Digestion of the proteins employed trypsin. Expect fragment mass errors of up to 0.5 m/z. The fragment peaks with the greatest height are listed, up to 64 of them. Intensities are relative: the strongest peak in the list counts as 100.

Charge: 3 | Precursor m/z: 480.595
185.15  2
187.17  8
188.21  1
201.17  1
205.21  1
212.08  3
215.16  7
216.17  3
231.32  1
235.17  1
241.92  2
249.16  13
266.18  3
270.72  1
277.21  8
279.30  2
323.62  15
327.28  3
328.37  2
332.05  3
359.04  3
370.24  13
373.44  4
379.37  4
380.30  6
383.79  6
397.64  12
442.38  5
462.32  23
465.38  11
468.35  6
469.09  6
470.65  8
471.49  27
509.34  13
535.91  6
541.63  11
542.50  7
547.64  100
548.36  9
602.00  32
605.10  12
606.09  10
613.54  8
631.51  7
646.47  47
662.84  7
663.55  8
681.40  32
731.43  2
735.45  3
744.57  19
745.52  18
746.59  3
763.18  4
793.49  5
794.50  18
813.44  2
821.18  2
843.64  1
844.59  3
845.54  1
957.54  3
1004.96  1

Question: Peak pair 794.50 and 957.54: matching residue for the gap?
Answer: The gap is 163.04, which matches tyrosine (Y), residue mass 163.06.

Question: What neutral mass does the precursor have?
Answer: 1438.763 Da. Working: subtract the proton mass 1.00728 from the m/z, then multiply by 3.

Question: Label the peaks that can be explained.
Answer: 646.47 [y5+] | 681.40 [b6+] | 794.50 [b7+] | 323.62 [y5++] | 370.24 [y3+] | 397.64 [b7++] | 465.38 [y4-H2O+] | 663.55 [y11++] | 535.91 [b9++] | 380.30 [y6++] | 957.54 [b8+] | 266.18 [y2-NH3+] | 212.08 [b2-H2O+]

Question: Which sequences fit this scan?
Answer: NDK[+8.0142]SDLIYISQK[+8.0142] (0.99)

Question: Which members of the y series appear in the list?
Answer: y3, y5, y6 and y11.

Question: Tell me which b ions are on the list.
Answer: b6, b7, b8 and b9.

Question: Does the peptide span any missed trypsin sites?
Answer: Missed sites: 0.

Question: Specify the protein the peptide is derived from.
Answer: Protein translocase subunit SecA 1 (secA1, A6QF62), residues 407 to 418.